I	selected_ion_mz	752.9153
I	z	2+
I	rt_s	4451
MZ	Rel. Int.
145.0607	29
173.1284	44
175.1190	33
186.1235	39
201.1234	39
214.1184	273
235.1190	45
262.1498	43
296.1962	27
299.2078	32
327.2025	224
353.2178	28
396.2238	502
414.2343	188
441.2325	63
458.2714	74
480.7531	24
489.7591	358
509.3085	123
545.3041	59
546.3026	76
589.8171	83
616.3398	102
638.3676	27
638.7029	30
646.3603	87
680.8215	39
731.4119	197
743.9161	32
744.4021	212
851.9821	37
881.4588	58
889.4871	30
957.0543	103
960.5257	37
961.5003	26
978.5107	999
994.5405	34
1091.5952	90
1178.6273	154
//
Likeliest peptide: (+43.01)-GILSLPHQASPVSR
Match confidence: confident
Modifications: carbamylation on the N-terminus | Formula: C65H109N21O20 | Monoisotopic mass: 1503.8158 Da | Precursor mass error: +0.2 ppm | Cleavages seen: 11 of 13 | Taxon: Homo sapiens | Neutral mass: 1503.816 Da | Residues whose order the peaks leave open: G1-I2, P11-V12
Assignments:
int(LS-CO)	173.13
y1	175.12
a2	186.12
int(LS)	201.12
b2	214.12
int(PH)	235.12
y2	262.15
a3	299.21
b3	327.20
b4-H2O	396.22
b4	414.23
y8²⁺	441.23
y4	458.27
y9-H2O²⁺	480.75
y9²⁺	489.76
b5-H2O	509.31
y5	545.30
y10²⁺	546.30
y11²⁺	589.82
y6	616.34
y12²⁺	646.36
precursor-H2O²⁺	743.92
y7	744.40
y8	881.46
b8	889.49
b9	960.53
y9	978.51
y10	1091.60
y11	1178.63

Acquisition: Sample species: Homo sapiens. Proteolysis: trypsin. Fragmentation was done with HCD.